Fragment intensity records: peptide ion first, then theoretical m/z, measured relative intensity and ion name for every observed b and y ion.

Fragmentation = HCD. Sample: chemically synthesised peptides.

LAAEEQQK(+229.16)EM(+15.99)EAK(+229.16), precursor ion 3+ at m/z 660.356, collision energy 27
447.313|50 [y2]
605.349|50 [y6²⁺]
669.379|100 [y7²⁺]
733.408|50 [y8²⁺]
797.929|50 [y9²⁺]

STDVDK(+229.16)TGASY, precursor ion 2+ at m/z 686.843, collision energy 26
182.081|21 [y1]
189.087|13 [b2]
269.113|66 [y2]
304.114|44 [b3]
340.150|6 [y3]
403.182|10 [b4]
488.761|7 [b7²⁺]
498.219|22 [y5]
517.272|10 [b8²⁺]
518.209|7 [b5]
535.290|10 [y8²⁺]
552.790|29 [b9²⁺]
592.803|6 [y9²⁺]
596.306|26 [b10²⁺]
855.477|28 [y6]
875.467|53 [b6]
970.504|100 [y7]
976.515|39 [b7]
1033.536|29 [b8]
1069.573|16 [y8]
1104.573|66 [b9]
1184.600|33 [y9]
1191.605|7 [b10]

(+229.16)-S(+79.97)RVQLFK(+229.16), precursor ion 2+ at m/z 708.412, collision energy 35
376.276|100 [y1]
510.332|30 [y6²⁺]
523.344|49 [y2]
636.428|45 [y3]
764.487|28 [y4]
863.555|40 [y5]

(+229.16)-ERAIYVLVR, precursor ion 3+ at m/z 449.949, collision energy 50
175.119|100 [y1]
258.161|52 [b2²⁺]
274.187|15 [y2]
293.679|22 [b3²⁺]
350.221|20 [b4²⁺]
359.213|30 [b1]
387.271|19 [y3]
417.266|2 [y7²⁺]
431.753|12 [b5²⁺]
481.287|2 [b6²⁺]
486.340|16 [y4]
515.314|7 [b2]
586.351|9 [b3]
649.403|14 [y5]
699.435|10 [b4]
762.487|3 [y6]
833.524|6 [y7]
862.498|8 [b5]
961.567|2 [b6]

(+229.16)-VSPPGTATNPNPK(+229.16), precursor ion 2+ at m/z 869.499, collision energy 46
329.239|44 [b1]
376.276|17 [y1]
416.271|38 [b2]
473.328|100 [y2]
513.323|3 [b3]
587.371|6 [y3]
667.398|8 [b5]
684.424|27 [y4]
768.445|7 [b6]
798.467|3 [y5]
839.482|4 [b7]
899.515|1 [y6]
940.530|1 [b8]
1054.573|3 [b9]
1225.674|1 [y10]

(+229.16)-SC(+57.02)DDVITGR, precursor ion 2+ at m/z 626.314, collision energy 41
175.119|28 [y1]
232.140|9 [y2]
317.202|8 [b1]
333.188|9 [y3]
446.272|7 [y4]
477.233|4 [b2]
545.341|46 [y5]
592.260|20 [b3]
660.367|25 [y6]
707.287|100 [b4]
775.394|4 [y7]
806.355|40 [b5]
919.439|10 [b6]
935.425|6 [y8]
1020.487|2 [b7]

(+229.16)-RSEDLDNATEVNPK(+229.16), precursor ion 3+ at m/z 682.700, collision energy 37
237.168|11 [y2²⁺]
301.677|3 [b3²⁺]
359.190|28 [b4²⁺]
376.276|32 [y1]
386.271|4 [b1]
415.732|3 [b5²⁺]
473.246|59 [b6²⁺]
473.328|100 [y2]
530.267|45 [b7²⁺]
565.786|27 [b8²⁺]
587.371|28 [y3]
616.309|19 [b9²⁺]
680.831|39 [b10²⁺]
686.440|14 [y4]
717.373|11 [b4]
730.365|5 [b11²⁺]
787.386|4 [b12²⁺]
815.482|9 [y5]
830.457|2 [b5]
916.530|6 [y6]
945.484|14 [b6]
987.567|1 [y7]
1059.527|8 [b7]
1101.610|2 [y8]
1130.564|4 [b8]
1231.612|2 [b9]
1360.654|8 [b10]
1573.766|1 [b12]